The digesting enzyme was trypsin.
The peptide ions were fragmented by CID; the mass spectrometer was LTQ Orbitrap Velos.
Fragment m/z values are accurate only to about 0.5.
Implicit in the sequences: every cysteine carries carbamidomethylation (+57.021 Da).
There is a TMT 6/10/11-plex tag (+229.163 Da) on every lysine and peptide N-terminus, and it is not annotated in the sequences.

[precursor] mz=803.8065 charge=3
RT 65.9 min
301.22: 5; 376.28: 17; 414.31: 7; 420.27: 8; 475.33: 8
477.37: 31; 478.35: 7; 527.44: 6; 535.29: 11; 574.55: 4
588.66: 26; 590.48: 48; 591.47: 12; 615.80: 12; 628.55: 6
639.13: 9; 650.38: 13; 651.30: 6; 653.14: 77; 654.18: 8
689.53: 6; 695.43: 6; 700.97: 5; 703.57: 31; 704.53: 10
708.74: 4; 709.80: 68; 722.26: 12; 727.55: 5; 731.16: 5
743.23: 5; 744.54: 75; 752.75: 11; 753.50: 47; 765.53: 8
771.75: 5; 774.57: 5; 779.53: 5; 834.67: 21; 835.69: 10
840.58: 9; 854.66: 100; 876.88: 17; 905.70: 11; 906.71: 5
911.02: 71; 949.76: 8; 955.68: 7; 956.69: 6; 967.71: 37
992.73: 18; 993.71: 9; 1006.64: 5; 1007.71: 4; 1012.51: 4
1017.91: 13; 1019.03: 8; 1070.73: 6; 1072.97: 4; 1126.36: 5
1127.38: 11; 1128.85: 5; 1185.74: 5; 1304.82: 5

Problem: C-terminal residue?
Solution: Lysine, i.e. K.

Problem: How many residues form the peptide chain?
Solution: 15 amino acid residues.

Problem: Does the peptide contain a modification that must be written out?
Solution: None to report.

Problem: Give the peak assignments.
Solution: 376.28 -> y1+, 475.33 -> b4++, 477.37 -> y2+, 478.35 -> y2+ 13C, 588.66 -> b6++, 590.48 -> y3+, 591.47 -> y3+ 13C, 653.14 -> b7++, 703.57 -> y4+, 704.53 -> y4+ 13C, 709.80 -> b8++, 722.26 -> y11-H2O++, 731.16 -> y11++, 752.75 -> b9++, 765.53 -> y12-H2O++, 774.57 -> y12++, 779.53 -> b10-H2O++, 834.67 -> y5+ or a3+, 905.70 -> y6+, 906.71 -> y6+ 13C, 949.76 -> b4+, 992.73 -> y7+, 993.71 -> y7+ 13C, 1017.91 -> b14++, 1304.82 -> b7+

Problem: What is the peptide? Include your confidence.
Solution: KQFSPEEISAMILTK
Confidence in the match: almost certain